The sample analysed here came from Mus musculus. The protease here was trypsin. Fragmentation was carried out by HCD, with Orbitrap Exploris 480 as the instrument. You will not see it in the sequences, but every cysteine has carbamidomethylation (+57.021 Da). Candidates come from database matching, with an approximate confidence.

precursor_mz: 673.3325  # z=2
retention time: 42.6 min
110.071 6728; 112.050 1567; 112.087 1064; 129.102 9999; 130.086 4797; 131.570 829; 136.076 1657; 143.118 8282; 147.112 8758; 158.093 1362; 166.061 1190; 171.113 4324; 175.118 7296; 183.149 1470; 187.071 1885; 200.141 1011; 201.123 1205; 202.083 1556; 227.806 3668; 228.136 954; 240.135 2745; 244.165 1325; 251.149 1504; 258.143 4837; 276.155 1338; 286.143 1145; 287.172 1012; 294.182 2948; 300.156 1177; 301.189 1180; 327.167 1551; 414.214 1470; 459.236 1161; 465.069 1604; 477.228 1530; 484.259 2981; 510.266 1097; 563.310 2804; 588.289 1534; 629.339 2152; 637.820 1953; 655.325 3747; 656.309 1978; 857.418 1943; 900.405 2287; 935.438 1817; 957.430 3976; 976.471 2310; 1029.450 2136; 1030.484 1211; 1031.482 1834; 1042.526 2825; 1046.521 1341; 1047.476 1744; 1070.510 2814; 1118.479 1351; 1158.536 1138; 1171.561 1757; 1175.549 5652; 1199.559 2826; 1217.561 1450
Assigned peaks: 147.112 y1, 276.155 y2, 459.236 y7^2+, 1046.521 y8, 1175.549 y9, 588.289 y9^2+, 637.820 y10^2+, 171.113 b2, 300.156 b3, 957.430 b8, 1070.510 b9, 1199.559 b10, 129.102 y1-H2O, 130.086 y1-NH3, 258.143 y2-H2O, 1158.536 y9-NH3, 143.118 a2, 1042.526 a9, 1171.561 a10, 112.087 immonium R-NH3
Ranking:
  AVEEERENLEK | confident
PTMs: none | Calculated monoisotopic mass: 1344.6521 Da | Bond coverage: 7 of 10 | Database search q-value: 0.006 | Protein: Coiled-coil domain containing 91 (Ccdc91, Q0P6I6) | Position in protein: 322-332